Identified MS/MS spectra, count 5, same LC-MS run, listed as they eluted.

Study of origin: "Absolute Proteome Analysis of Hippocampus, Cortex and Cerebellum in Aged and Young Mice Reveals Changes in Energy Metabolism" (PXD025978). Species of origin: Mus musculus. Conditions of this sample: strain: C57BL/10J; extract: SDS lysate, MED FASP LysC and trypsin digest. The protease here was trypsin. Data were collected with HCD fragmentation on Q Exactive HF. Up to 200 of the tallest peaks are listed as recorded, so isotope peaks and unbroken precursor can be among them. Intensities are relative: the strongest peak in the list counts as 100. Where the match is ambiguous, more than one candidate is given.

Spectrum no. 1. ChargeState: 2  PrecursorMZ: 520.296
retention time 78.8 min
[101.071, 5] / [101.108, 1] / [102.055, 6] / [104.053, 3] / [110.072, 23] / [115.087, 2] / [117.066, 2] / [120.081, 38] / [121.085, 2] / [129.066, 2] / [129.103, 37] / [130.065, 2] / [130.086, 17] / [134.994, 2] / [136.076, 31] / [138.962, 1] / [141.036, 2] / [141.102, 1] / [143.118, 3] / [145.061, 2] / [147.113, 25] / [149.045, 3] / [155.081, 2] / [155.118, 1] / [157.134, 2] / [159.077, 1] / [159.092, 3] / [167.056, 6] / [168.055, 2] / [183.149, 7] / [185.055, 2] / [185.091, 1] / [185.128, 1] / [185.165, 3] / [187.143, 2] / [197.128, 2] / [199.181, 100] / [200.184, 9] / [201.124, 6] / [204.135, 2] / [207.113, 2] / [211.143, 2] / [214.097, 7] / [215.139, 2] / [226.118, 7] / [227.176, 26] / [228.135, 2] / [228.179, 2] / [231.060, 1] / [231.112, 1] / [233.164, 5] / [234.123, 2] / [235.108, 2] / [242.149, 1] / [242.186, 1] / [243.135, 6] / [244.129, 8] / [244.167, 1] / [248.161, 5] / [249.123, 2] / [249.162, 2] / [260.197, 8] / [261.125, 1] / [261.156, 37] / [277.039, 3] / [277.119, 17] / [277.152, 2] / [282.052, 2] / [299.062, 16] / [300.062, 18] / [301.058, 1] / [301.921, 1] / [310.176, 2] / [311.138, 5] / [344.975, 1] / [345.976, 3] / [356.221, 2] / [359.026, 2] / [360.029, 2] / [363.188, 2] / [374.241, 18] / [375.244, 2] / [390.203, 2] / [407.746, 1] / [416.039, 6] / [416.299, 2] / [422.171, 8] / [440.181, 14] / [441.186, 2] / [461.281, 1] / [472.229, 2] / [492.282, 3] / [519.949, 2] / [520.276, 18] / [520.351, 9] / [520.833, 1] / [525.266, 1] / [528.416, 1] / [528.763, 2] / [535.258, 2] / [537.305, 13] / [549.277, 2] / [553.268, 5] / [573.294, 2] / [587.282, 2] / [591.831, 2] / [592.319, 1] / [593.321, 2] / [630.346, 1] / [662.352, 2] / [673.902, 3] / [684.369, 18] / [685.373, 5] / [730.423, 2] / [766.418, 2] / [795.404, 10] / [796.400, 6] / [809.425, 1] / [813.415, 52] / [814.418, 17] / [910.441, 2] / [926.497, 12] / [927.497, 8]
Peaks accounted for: {"101.11": "imm(K)", "102.06": "imm(E)", "120.08": "imm(F)", "121.09": "imm(F) isotope", "129.10": "y(1)-H2O", "130.09": "y(1)-NH3", "136.08": "imm(Y)", "147.11": "y(1)", "199.18": "a(2)", "200.18": "a(2) isotope", "215.14": "internal-IE-CO", "227.18": "b(2)", "228.14": "internal-LN", "228.18": "b(2) isotope", "243.14": "internal-IE", "244.13": "y(2)-NH3", "249.12": "internal-EF-CO", "261.16": "y(2)", "277.12": "internal-EF", "311.14": "internal-FY", "356.22": "b(3)", "374.24": "y(3)", "375.24": "y(3) isotope", "390.20": "internal-IEF", "422.17": "internal-EFY-H2O", "440.18": "internal-EFY", "441.19": "internal-EFY isotope", "537.31": "y(4)", "553.27": "internal-IEFY", "684.37": "y(5)", "685.37": "y(5) isotope", "795.40": "y(6)-H2O", "813.42": "y(6)", "814.42": "y(6) isotope", "926.50": "y(7)", "927.50": "y(7) isotope"}
Peptide: LIEFYLNK
Est. probability: 99%
Elemental formula: C51H78N10O13
Explained intensity: 67%
Cleavages seen: 7 of 7
Source protein: Nuclear receptor coactivator 7 (Ncoa7, Q6DFV7)

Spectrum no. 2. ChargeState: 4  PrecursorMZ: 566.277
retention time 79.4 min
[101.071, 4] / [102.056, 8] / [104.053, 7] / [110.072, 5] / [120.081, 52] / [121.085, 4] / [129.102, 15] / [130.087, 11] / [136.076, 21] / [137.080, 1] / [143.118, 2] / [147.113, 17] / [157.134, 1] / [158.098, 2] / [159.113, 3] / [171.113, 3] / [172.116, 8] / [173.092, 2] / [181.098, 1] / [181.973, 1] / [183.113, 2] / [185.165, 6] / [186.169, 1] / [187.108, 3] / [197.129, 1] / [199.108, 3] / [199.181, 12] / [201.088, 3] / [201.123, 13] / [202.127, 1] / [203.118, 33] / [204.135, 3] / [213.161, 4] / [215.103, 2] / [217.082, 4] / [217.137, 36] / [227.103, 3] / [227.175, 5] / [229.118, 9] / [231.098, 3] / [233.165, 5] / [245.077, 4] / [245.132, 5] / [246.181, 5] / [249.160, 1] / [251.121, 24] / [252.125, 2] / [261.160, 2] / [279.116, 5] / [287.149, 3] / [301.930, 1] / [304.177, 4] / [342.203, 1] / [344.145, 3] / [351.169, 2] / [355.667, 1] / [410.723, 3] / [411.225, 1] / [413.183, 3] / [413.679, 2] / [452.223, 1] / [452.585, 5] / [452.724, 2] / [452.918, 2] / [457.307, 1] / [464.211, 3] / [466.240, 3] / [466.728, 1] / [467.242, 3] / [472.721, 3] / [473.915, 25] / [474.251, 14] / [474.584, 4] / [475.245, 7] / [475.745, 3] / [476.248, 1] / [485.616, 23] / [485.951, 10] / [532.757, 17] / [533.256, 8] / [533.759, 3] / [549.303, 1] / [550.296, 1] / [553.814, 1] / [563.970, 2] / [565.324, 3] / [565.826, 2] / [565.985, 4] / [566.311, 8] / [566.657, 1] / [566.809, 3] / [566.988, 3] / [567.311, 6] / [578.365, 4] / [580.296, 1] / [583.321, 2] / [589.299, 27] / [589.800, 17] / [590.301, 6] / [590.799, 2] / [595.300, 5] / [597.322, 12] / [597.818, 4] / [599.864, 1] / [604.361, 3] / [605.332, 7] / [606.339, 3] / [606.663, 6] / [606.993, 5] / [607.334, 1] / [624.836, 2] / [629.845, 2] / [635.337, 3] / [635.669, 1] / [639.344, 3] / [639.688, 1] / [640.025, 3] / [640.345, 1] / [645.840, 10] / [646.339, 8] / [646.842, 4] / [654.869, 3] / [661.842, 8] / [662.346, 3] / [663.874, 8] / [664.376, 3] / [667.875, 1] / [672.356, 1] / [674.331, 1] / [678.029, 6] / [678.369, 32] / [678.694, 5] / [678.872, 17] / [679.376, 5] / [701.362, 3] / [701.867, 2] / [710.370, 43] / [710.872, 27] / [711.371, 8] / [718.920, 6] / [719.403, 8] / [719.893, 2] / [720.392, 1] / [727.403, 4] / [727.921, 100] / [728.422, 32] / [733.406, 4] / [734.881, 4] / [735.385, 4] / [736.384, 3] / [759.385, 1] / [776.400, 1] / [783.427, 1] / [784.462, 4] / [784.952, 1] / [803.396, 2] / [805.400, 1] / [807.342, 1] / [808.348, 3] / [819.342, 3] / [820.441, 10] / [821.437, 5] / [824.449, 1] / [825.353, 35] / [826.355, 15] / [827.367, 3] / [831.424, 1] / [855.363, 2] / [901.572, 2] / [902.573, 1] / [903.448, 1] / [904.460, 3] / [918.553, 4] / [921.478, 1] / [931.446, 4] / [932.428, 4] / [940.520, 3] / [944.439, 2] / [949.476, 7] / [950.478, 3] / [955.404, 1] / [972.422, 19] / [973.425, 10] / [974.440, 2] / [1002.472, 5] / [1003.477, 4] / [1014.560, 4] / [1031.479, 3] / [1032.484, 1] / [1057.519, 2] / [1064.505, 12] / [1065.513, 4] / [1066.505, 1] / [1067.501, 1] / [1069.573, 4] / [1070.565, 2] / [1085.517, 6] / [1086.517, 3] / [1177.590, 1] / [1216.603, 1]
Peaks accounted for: {"101.07": "imm(Q)", "102.06": "imm(E)", "120.08": "imm(F)", "121.09": "imm(F) isotope", "129.10": "y(1)-H2O", "130.09": "y(1)-NH3", "136.08": "imm(Y)", "137.08": "imm(Y) isotope", "147.11": "y(1)", "246.18": "y(2)", "287.15": "b(2)-NH3", "304.18": "b(2)", "342.20": "internal-LLD", "355.67": "b(5) 2+", "410.72": "y(7) 2+", "411.23": "y(7) 2+ isotope", "413.18": "b(6) 2+", "466.24": "y(8)-H2O 2+", "466.73": "y(8)-NH3 2+", "475.25": "y(8) 2+", "475.75": "y(8) 2+ isotope", "476.25": "y(8) 2+ 2nd isotope", "532.76": "y(9) 2+", "533.26": "y(9) 2+ isotope", "533.76": "y(9) 2+ 2nd isotope", "580.30": "y(10)-H2O 2+", "589.30": "y(10) 2+", "589.80": "y(10) 2+ isotope", "590.30": "y(10) 2+ 2nd isotope", "590.80": "y(10) 2+ 3rd isotope", "595.30": "b(4)", "604.36": "y(5)", "645.84": "y(11) 2+", "646.34": "y(11) 2+ isotope", "646.84": "y(11) 2+ 2nd isotope", "710.37": "y(12)-H2O 2+", "710.87": "y(12)-H2O 2+ isotope", "711.37": "y(12)-H2O 2+ 2nd isotope", "733.41": "y(6)", "807.34": "b(6)-H2O", "820.44": "y(7)", "821.44": "y(7) isotope", "825.35": "b(6)", "826.36": "b(6) isotope", "949.48": "y(8)", "950.48": "y(8) isotope", "955.40": "b(7)-NH3", "972.42": "b(7)", "973.43": "b(7) isotope", "1064.51": "y(9)", "1065.51": "y(9) isotope", "1067.50": "b(8)-H2O", "1085.52": "b(8)", "1086.52": "b(8) isotope", "1177.59": "y(10)"}
Peptide: FRYQDDFLLDESECRVVK
Est. probability: 99%
Elemental formula: C100H152N26O32S
Explained intensity: 39%
Cleavages seen: 13 of 17
Source protein: Serine/threonine-protein kinase DCLK1 (Dclk1, Q9JLM8)

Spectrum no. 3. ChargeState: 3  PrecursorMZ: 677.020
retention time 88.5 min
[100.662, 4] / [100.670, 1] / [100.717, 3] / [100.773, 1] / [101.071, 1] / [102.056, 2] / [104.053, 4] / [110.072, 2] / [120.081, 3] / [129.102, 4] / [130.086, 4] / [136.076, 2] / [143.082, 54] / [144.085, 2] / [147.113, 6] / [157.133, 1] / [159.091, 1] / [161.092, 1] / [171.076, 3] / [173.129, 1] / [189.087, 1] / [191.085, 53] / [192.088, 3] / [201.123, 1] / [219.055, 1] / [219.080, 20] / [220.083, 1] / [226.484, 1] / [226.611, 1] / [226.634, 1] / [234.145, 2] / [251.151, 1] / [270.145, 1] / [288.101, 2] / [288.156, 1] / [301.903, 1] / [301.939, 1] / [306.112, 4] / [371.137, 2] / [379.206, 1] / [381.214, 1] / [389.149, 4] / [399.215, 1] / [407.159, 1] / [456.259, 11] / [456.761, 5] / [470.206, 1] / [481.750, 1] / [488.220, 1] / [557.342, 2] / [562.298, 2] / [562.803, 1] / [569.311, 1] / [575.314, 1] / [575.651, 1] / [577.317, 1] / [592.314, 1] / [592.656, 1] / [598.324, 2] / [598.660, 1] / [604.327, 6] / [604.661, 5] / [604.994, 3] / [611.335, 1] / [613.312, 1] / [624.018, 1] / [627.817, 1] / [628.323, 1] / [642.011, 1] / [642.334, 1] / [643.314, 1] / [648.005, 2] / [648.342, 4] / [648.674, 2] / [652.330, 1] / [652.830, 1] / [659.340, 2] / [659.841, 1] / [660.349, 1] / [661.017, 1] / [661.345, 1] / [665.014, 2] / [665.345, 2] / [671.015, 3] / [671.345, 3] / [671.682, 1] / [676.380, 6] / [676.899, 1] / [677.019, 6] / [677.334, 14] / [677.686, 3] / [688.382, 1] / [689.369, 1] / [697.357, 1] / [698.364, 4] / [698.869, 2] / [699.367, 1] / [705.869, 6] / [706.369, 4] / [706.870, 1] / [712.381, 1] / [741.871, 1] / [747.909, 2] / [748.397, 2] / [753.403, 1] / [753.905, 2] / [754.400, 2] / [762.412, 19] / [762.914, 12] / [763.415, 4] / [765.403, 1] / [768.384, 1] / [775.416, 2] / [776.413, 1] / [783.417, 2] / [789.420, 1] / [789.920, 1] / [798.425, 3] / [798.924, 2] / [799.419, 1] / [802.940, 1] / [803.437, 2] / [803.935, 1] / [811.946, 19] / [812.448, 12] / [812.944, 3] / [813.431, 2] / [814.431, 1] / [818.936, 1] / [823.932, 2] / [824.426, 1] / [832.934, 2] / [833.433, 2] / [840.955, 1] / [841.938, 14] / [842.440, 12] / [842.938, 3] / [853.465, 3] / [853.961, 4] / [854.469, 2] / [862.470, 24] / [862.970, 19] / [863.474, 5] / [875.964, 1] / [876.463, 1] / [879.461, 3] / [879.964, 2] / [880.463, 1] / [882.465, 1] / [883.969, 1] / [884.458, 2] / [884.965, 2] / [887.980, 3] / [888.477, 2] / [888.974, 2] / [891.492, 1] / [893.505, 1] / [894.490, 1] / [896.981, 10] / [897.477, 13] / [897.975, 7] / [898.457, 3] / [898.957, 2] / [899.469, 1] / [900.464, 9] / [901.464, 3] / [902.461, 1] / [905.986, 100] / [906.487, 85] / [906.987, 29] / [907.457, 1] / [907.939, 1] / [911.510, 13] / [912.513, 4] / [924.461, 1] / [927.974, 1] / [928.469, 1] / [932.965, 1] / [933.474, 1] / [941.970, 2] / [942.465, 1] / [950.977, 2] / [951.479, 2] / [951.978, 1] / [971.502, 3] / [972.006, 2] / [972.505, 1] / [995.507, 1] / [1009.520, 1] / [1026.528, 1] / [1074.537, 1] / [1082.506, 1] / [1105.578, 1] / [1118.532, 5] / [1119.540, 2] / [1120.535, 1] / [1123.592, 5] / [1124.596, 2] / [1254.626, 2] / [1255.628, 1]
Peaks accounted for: {"104.05": "imm(M)", "120.08": "imm(F)", "129.10": "y(1)-H2O", "130.09": "y(1)-NH3", "147.11": "y(1)", "161.09": "internal-ST-CO", "171.08": "internal-ST-H2O", "173.13": "internal-TV-CO", "189.09": "internal-ST", "191.09": "a(2)", "192.09": "a(2) isotope", "201.12": "internal-TV", "219.08": "b(2)", "220.08": "b(2) isotope", "234.15": "y(2)", "270.15": "internal-STV-H2O", "288.10": "b(3)-H2O", "288.16": "internal-STV", "306.11": "b(3)", "379.21": "b(7)-H2O 2+", "381.21": "y(3)", "389.15": "b(4)-H2O", "407.16": "b(4)", "456.26": "y(8) 2+", "456.76": "y(8) 2+ isotope", "488.22": "b(5)-H2O", "562.30": "y(10) 2+", "562.80": "y(10) 2+ isotope", "575.31": "y(15) 3+", "575.65": "y(15) 3+ isotope", "604.33": "y(16) 3+", "604.66": "y(16) 3+ isotope", "604.99": "y(16) 3+ 2nd isotope", "627.82": "y(11) 2+", "628.32": "y(11) 2+ isotope", "648.01": "y(17) 3+", "648.34": "y(17) 3+ isotope", "648.67": "y(17) 3+ 2nd isotope", "671.02": "p-H2O 3+", "671.35": "p-H2O 3+ isotope", "671.68": "p-H2O 3+ 2nd isotope", "677.02": "p 3+", "697.36": "y(12)-NH3 2+", "705.87": "y(12) 2+", "706.37": "y(12) 2+ isotope", "706.87": "y(12) 2+ 2nd isotope", "753.40": "y(13)-H2O 2+", "753.91": "y(13)-NH3 2+", "754.40": "y(13)-NH3 2+ isotope", "762.41": "y(13) 2+", "762.91": "y(13) 2+ isotope", "763.42": "y(13) 2+ 2nd isotope", "768.38": "b(14) 2+", "775.42": "b(7)", "776.41": "b(7) isotope", "802.94": "y(14)-H2O 2+", "803.44": "y(14)-NH3 2+", "803.94": "y(14)-NH3 2+ isotope", "811.95": "y(14) 2+", "812.45": "y(14) 2+ isotope", "812.94": "y(14) 2+ 2nd isotope", "853.47": "y(15)-H2O 2+", "853.96": "y(15)-NH3 2+", "854.47": "y(15)-NH3 2+ isotope", "862.47": "y(15) 2+", "862.97": "y(15) 2+ isotope", "863.47": "y(15) 2+ 2nd isotope", "893.51": "y(8)-H2O", "894.49": "y(8)-NH3", "896.98": "y(16)-H2O 2+", "897.48": "y(16)-NH3 2+", "897.98": "y(16)-NH3 2+ isotope", "898.46": "b(16) 2+", "898.96": "b(16) 2+ isotope", "905.99": "y(16) 2+", "906.49": "y(16) 2+ isotope", "906.99": "y(16) 2+ 2nd isotope", "911.51": "y(8)", "912.51": "y(8) isotope", "932.97": "b(17)-H2O 2+", "933.47": "b(17)-H2O 2+ isotope", "941.97": "b(17) 2+", "942.47": "b(17) 2+ isotope", "971.50": "y(17) 2+", "972.01": "y(17) 2+ isotope", "972.51": "y(17) 2+ 2nd isotope", "1009.52": "y(9)-NH3", "1026.53": "y(9)", "1105.58": "y(10)-H2O", "1118.53": "b(10)", "1119.54": "b(10) isotope", "1120.54": "b(10) 2nd isotope", "1123.59": "y(10)", "1124.60": "y(10) isotope", "1254.63": "y(11)", "1255.63": "y(11) isotope"}
Peptide: SMSTVIRMPDGGFRLFSK
Est. probability: 99%
Elemental formula: C89H145N25O25S2
Explained intensity: 73%
Cleavages seen: 14 of 17
Source protein: Calcium-transporting ATPase (Atp2b3, Q0VF55)

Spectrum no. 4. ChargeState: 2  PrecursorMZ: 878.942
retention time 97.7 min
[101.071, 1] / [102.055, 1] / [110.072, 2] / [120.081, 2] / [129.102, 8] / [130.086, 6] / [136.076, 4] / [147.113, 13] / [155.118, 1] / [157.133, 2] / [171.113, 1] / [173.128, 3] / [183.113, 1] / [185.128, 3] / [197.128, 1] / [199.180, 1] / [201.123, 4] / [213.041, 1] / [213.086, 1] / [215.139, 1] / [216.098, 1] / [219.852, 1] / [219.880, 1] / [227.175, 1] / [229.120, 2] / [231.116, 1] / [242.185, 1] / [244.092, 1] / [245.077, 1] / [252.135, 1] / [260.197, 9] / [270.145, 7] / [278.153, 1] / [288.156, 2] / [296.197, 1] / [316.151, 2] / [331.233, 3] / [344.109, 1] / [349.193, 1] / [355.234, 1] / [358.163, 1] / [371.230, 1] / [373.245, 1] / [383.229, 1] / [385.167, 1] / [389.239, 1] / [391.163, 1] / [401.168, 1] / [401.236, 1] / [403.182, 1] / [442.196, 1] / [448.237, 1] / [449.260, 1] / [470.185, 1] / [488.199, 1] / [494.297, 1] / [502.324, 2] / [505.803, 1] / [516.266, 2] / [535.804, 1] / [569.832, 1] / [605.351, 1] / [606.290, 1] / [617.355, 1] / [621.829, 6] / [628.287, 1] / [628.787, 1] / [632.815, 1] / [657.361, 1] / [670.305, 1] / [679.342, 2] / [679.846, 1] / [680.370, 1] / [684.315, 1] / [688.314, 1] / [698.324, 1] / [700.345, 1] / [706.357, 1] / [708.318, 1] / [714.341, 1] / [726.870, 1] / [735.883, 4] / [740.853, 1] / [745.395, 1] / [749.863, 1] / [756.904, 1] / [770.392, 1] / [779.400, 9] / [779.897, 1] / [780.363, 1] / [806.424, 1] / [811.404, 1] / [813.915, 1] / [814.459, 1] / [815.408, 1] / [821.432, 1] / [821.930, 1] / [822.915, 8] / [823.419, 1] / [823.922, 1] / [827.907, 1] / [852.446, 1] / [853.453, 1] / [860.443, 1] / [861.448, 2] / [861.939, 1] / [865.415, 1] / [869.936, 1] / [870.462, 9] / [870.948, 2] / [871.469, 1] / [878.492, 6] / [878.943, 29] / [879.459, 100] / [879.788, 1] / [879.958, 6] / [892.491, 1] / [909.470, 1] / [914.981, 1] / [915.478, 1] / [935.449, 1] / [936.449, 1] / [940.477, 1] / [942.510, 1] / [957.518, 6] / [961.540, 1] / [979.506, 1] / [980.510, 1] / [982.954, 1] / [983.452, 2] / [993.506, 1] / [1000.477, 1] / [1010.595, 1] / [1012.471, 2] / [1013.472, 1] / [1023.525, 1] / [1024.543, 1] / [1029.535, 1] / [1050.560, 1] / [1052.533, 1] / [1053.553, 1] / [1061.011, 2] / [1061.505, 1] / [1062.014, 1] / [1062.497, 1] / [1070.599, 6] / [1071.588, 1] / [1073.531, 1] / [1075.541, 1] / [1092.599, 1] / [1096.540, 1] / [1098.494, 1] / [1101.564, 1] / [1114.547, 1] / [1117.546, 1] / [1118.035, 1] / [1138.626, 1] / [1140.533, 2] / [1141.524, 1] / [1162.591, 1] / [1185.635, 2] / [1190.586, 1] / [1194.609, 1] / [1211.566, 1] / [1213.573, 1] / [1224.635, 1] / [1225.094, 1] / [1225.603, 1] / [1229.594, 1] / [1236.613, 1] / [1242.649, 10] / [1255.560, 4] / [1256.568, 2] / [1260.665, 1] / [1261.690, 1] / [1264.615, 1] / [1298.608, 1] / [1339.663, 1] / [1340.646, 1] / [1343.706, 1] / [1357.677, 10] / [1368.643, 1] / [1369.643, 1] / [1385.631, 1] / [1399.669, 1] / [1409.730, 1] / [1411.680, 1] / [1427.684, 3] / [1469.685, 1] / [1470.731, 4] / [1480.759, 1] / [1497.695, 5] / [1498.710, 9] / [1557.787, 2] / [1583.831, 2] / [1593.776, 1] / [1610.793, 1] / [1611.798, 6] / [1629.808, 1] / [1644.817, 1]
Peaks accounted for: {"101.07": "imm(Q)", "102.06": "imm(E)", "120.08": "imm(F)", "129.10": "y(1)-H2O", "130.09": "y(1)-NH3", "136.08": "imm(Y)", "147.11": "y(1)", "242.19": "y(2)-H2O", "245.08": "b(2)", "260.20": "y(2)", "358.16": "internal-DLE", "371.23": "y(3)-H2O", "389.24": "y(3)", "391.16": "internal-FQD", "502.32": "y(4)", "617.36": "y(5)", "628.29": "b(10) 2+", "628.79": "b(10) 2+ isotope", "756.90": "y(12) 2+", "821.43": "y(13) 2+", "821.93": "y(13) 2+ isotope", "865.42": "b(7)", "869.94": "p-H2O 2+", "878.94": "p 2+", "1012.47": "b(8)", "1013.47": "b(8) isotope", "1092.60": "y(9)", "1140.53": "b(9)", "1255.56": "b(10)", "1256.57": "b(10) isotope", "1340.65": "a(11)", "1368.64": "b(11)", "1369.64": "b(11) isotope", "1469.69": "a(12)", "1497.70": "b(12)"}
Peptide: DETYRSLFQDLELK
Est. probability: 99%
Elemental formula: C78H121N19O27
Explained intensity: 25%
Cleavages seen: 10 of 13
Source protein: Glutamate receptor 2 (Gria2, P23819)

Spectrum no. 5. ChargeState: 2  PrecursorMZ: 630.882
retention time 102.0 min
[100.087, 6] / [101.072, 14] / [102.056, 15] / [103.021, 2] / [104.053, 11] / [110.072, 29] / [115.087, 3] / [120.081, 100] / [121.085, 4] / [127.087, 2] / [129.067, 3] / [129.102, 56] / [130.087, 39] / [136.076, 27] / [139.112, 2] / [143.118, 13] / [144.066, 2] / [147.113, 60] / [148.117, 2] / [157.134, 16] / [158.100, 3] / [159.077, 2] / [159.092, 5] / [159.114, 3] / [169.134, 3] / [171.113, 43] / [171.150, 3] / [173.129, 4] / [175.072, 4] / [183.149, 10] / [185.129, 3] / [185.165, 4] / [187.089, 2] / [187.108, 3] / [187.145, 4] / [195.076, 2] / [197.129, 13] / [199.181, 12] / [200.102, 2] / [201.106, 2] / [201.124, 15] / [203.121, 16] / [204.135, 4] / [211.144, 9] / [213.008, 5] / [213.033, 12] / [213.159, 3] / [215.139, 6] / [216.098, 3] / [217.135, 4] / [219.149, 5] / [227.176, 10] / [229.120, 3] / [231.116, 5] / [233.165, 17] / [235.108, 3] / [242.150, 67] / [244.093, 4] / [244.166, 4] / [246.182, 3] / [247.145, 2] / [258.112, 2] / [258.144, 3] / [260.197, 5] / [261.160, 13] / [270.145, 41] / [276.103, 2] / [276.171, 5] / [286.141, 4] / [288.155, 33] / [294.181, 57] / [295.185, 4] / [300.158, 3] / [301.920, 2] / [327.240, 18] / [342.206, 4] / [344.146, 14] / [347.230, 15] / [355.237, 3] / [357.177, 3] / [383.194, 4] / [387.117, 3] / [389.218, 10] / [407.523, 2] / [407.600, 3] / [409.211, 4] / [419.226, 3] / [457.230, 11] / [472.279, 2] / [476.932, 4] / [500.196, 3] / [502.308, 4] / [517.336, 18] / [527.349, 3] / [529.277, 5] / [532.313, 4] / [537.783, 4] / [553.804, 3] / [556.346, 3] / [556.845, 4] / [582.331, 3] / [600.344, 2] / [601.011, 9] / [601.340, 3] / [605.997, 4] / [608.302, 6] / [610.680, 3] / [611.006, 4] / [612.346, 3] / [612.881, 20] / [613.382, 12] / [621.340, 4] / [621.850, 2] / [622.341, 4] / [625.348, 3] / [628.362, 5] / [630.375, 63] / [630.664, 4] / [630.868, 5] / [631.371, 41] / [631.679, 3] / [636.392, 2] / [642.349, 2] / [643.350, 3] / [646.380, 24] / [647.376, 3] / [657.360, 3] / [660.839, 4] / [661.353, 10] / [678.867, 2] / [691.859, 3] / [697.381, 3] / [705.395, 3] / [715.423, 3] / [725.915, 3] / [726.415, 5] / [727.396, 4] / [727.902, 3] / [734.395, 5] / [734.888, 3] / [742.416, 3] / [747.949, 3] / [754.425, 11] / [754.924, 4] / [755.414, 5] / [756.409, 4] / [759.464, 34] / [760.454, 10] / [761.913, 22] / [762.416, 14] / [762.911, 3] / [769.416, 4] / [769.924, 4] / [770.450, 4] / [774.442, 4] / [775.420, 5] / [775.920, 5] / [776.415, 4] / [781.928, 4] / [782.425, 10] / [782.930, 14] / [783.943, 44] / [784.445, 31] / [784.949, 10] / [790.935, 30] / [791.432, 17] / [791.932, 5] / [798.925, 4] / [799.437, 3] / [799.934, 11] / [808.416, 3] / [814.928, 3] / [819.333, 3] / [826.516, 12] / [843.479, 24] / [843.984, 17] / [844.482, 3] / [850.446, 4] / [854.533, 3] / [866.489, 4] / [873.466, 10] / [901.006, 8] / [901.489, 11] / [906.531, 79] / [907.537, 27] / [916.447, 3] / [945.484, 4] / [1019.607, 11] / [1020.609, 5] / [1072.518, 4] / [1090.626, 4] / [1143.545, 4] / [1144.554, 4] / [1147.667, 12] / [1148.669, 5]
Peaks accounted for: {"102.06": "imm(E)", "120.08": "imm(F)", "121.09": "imm(F) isotope", "129.10": "y(1)-H2O", "130.09": "y(1)-NH3", "143.12": "a(2)", "147.11": "y(1)", "148.12": "y(1) isotope", "171.11": "b(2)", "242.15": "b(3)", "246.18": "y(2)", "300.16": "internal-LEG", "327.24": "a(4)", "347.23": "y(3)", "355.24": "b(4)", "389.22": "internal-GAIF", "502.31": "b(5)", "517.34": "y(5)", "628.36": "y(6)-H2O", "646.38": "y(6)", "726.42": "b(7)-H2O", "759.46": "y(7)", "906.53": "y(8)", "907.54": "y(8) isotope", "1019.61": "y(9)", "1020.61": "y(9) isotope", "1147.67": "y(11)", "1148.67": "y(11) isotope"}
Peptide: LGAIFLEGITVK
Est. probability: 99%
Elemental formula: C60H101N13O16
Explained intensity: 35%
Cleavages seen: 10 of 11
Source protein: mRNA-capping enzyme (Rngtt, O55236)